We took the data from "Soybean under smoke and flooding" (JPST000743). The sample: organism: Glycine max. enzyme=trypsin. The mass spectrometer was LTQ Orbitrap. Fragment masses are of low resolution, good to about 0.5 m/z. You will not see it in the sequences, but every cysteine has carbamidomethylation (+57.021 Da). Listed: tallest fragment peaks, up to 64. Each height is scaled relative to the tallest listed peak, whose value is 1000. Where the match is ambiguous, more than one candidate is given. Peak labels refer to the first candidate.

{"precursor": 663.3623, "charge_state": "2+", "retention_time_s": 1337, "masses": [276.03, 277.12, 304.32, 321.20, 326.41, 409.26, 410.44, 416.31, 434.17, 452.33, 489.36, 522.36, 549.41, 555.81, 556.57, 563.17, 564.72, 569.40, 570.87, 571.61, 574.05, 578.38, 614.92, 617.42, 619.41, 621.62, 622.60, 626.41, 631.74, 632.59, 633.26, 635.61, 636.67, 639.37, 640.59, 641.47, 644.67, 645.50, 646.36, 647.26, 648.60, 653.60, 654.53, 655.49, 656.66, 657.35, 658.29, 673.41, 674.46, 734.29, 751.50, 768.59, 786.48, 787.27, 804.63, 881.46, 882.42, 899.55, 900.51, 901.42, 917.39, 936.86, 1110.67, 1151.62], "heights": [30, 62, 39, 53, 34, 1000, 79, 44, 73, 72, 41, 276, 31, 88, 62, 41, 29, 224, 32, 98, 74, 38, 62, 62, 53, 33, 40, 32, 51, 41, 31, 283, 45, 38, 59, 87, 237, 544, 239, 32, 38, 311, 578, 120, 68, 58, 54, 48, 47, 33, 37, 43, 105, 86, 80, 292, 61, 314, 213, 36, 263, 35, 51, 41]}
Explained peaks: 409.26 y3 +PHR | 522.36 y4 +I | 635.61 y5 +L | 1110.67 y10 | 555.81 y10(2+) | 804.63 b8 | 917.39 b9 +I | 1151.62 b11 +PH | 617.42 y5-H2O | 673.41 b7-H2O | 786.48 b8-H2O | 899.55 b9-H2O | 654.53 precursor-H2O(2+) | 410.44 y3 isotope | 636.67 y5 isotope
Peptide candidates:
  NTSSTTVLIPHR, very strong
Mods: none; Formula: C56H96N18O19; Monoisotopic mass: 1324.7099 Da; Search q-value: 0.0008; Residues whose order the peaks leave open: N1-T2, S3-V7, P10-H11